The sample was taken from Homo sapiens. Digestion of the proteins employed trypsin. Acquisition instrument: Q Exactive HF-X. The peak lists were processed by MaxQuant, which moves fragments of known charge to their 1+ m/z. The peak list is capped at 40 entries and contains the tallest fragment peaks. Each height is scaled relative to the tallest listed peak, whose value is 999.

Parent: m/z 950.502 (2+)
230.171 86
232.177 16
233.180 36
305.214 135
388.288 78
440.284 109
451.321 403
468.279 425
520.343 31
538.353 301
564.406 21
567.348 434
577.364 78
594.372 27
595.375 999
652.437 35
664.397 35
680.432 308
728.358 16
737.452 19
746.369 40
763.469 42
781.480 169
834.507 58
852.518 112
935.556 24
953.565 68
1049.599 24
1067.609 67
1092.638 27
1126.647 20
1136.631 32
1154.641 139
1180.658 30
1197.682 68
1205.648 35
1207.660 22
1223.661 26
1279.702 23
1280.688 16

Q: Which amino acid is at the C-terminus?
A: The residue is lysine (K).

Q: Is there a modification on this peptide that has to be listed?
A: Yes, this peptide carries a TMTpro tag on the N-terminus, trioxidation on C9 and a TMTpro tag on K12.

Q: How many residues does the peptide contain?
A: 12 residues long.

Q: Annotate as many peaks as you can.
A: 305.214 = whole tag, 440.284 = a1, 451.321 = y1, 468.279 = b1, 520.343 = y2-H2O, 538.353 = y2, 567.348 = b2, 577.364 = y3-H2O, 595.375 = y3, 652.437 = a3, 680.432 = b3, 728.358 = y4-H2O, 746.369 = y4, 763.469 = b4-H2O, 781.480 = b4, 834.507 = b5-H2O, 852.518 = b5, 935.556 = b6-H2O, 953.565 = b6, 1049.599 = b7-H2O, 1067.609 = b7, 1126.647 = a8, 1136.631 = b8-H2O, 1154.641 = b8

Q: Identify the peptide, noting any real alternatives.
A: [TMTpro]-YVITATNSC[Trioxidation]GSK[TMTpro]
Estimated probability: 90%

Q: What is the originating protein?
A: Titin (TTN, Q8WZ42), residues 16101 to 16112.